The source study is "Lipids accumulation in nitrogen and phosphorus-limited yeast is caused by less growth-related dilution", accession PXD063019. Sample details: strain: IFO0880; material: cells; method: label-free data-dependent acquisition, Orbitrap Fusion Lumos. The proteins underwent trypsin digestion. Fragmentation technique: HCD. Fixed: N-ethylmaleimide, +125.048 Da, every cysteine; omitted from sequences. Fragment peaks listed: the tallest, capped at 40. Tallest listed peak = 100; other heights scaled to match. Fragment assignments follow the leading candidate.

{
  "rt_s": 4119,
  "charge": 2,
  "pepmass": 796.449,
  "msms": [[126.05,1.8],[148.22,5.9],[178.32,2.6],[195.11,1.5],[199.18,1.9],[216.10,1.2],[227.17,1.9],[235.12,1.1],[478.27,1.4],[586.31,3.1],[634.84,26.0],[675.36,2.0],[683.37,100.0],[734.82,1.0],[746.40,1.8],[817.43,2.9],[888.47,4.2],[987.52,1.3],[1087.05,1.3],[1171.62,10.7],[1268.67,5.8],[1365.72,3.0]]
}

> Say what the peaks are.
195.11 internal PP; 199.18 a2; 227.17 b2; 478.27 internal PPPSV; 586.31 y12++; 634.84 y13++; 675.36 y6; 683.37 y14++; 746.40 y7; 817.43 y8; 888.47 y9; 1171.62 y12; 1268.67 y13; 1365.72 y14

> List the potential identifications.
1. LLPPPSVAAAFPGQAR	firm

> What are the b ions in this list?
b2.

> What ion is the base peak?
The peak at m/z 683.37 is the ion y14++, which here means the last 14 residues (PPPSVAAAFPGQAR), charge 2+.